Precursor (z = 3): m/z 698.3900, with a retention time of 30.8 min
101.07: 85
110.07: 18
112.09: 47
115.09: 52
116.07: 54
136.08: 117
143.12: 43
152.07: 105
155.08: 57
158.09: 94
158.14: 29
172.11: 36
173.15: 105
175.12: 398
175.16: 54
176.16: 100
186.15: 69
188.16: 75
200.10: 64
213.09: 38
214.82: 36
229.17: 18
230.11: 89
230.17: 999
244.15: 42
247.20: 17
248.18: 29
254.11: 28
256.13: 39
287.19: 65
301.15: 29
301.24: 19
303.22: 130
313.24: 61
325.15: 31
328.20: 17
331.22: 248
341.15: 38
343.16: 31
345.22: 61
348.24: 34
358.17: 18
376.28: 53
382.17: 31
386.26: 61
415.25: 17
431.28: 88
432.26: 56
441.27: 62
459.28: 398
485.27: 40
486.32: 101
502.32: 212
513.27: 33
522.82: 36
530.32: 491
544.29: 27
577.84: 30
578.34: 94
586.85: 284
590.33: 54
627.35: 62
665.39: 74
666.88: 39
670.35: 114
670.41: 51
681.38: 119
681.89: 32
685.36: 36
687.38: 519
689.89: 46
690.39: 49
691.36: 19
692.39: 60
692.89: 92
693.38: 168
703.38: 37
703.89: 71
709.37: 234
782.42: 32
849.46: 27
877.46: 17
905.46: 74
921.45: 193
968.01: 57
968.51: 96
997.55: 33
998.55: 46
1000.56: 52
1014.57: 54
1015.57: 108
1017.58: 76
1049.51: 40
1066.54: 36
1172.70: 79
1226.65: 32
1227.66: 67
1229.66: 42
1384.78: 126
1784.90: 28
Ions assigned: no ion series assigned
Shortlist: unknown
Neutral mass: 2092.148 Da

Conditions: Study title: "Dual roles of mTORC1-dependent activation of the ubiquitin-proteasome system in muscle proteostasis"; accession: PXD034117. Sample species: Mus musculus. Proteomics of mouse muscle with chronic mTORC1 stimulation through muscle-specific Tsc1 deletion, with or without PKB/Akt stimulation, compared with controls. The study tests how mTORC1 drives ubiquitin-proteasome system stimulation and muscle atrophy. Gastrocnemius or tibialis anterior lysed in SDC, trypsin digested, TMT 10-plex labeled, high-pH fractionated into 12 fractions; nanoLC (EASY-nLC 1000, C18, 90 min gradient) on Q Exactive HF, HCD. Conditions of this sample: material: skeletal muscle. The proteins had been digested by trypsin. Mass spectrometer used: Q Exactive HF.